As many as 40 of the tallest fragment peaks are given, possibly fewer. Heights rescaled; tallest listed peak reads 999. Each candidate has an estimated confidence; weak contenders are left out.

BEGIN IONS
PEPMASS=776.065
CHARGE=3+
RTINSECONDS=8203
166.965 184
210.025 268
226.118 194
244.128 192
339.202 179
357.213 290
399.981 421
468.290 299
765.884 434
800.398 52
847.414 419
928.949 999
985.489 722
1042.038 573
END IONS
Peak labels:
y7: 847.414
y13²⁺: 765.884
y15²⁺: 928.949
y16²⁺: 985.489
y17²⁺: 1042.038
b2: 244.128
b3: 357.213
b2-H2O: 226.118
b3-H2O: 339.202
Best hit: DKLIYYPTVTREPFENQGR (probable, 90%)
Formula: C105H160N28O32; Monoisotopic mass: 2325.1753 Da; Explained intensity: 77%; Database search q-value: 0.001; Protein match: Ferredoxin--NADP reductase (fpr-I, Q88MD5); Position in protein: 173-191; Species: Pseudomonas putida

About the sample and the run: Sample species: Pseudomonas putida KT2440. The sample: strain: PaW85 (KT2440 isogenic); material: whole cells; genotype: wild type; medium: M9 glucose + casamino acids; time: mid-log phase. Peptides were produced with trypsin as the protease. Instrument: LTQ Orbitrap XL.